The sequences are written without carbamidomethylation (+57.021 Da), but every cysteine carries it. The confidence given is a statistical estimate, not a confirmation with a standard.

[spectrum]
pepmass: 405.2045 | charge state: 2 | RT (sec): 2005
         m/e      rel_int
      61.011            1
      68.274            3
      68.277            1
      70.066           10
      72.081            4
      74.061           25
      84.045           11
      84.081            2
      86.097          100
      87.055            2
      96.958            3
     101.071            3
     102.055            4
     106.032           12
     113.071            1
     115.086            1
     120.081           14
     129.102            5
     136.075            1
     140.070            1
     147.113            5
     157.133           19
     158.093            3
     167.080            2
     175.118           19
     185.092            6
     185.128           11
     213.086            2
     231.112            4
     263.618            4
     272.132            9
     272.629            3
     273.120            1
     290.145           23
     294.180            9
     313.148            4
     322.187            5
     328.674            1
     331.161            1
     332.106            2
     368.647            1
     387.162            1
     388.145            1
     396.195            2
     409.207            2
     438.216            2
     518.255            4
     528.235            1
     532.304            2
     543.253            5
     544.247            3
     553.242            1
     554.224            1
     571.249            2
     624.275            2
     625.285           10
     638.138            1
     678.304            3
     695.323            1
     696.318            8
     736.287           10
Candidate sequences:
#1 LATDDFK: 0.95
Precursor error: -2.8 ppm | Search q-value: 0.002 | Neutral mass: 808.394 Da | Residues whose order the peaks leave open: T3-D4
Labelled peaks: 147.113 -> y1, 294.180 -> y2, 409.207 -> y3, 625.285 -> y5, 313.148 -> y5²⁺, 696.318 -> y6, 185.128 -> b2, 129.102 -> y1-H2O, 678.304 -> y6-H2O, 157.133 -> a2, 396.195 -> parent-H2O²⁺, 332.106 -> internal TDD, 74.061 -> immonium T, 84.081 -> immonium K-NH3, 86.097 -> immonium L/I, 120.081 -> immonium F

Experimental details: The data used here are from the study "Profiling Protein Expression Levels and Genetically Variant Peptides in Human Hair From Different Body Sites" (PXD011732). The analysed material came from Homo sapiens. The proteins were cleaved with trypsin. Spectra from Q Exactive, fragmentation method HCD.